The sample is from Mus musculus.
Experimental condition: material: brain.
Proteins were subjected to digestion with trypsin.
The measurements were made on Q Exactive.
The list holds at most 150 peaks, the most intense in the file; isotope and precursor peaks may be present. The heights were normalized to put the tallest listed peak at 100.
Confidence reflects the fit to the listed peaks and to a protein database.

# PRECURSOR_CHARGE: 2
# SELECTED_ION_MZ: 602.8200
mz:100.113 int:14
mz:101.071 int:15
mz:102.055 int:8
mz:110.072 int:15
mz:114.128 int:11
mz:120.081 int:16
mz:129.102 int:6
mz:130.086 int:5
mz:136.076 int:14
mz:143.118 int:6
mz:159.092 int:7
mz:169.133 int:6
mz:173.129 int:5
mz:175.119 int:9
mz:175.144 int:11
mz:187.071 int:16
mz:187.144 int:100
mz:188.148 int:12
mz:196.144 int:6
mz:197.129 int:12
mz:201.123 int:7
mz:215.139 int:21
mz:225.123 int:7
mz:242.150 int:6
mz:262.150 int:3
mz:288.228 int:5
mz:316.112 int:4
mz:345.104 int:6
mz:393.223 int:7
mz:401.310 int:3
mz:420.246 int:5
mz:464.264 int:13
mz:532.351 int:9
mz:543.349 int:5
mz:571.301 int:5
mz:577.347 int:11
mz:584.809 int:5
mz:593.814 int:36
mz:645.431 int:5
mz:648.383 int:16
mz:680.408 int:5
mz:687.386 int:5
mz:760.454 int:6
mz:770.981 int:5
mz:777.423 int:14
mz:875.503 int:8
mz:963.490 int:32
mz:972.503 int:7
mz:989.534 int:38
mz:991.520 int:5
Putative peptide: QLGEEALAAFR (very high, 99%)
Mods: none
Formula: C53H85N15O17
Error: +0.5 ppm
Intensity explained: 32%
Protein: Potassium voltage-gated channel subfamily A member 6 (Kcna6, Q61923)
Protein positions: 125-135
Specificity: one end was not made by the enzyme
Order taken from the database: Q1-L2, G3-E4, A9-F10
Fragment annotation: 101.071: a1; 102.055: imm. E; 120.081: imm. F; 175.119: y1; 225.123: b2-NH3; 242.150: b2; 316.112: GEE internal; 393.223: y3; 464.264: y4; 577.347: y5; 593.814: p-H2O++; 648.383: y6; 777.423: y7; 963.490: y9